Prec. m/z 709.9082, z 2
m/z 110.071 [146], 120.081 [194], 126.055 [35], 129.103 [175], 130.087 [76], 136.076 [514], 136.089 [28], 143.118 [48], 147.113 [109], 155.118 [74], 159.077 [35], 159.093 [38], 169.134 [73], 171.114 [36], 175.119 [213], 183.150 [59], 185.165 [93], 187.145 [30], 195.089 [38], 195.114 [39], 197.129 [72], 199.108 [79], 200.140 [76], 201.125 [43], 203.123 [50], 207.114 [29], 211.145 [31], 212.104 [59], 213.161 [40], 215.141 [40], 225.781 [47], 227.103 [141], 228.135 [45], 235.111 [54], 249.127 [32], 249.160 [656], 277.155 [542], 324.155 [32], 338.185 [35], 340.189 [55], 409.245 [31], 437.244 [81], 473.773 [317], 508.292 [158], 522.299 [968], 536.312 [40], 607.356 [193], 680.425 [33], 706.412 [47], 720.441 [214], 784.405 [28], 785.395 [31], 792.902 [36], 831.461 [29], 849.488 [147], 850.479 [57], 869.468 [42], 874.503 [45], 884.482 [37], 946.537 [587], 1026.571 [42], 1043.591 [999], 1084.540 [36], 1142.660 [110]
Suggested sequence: LYVPPELVAVYR 99%
Calculated monoisotopic mass: 1417.7969 Da; Precursor error: +3.5 ppm; Share of listed intensity explained: 76%; Bonds covered: 9 of 11; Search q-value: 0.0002
Assigned peaks: 136.076 is imm Y; 143.118 is internal-VA-CO; 169.134 is internal-VP-CO; 171.114 is internal-VA; 175.119 is y1; 185.165 is internal-LV-CO; 195.114 is internal-PP; 197.129 is internal-VP; 199.108 is internal-PE-CO; 213.161 is internal-LV; 227.103 is internal-PE; 249.160 is a2; 277.155 is b2; 324.155 is internal-PPE; 338.185 is y2; 340.189 is internal-PEL; 473.773 is y8++; 508.292 is y4; 522.299 is y9++; 536.312 is internal-PPELV; 607.356 is y5; 720.441 is y6; 849.488 is y7; 946.537 is y8; 1026.571 is y9-NH3; 1043.591 is y9; 1142.660 is y10

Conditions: Enzyme: trypsin. Dissociation method: HCD.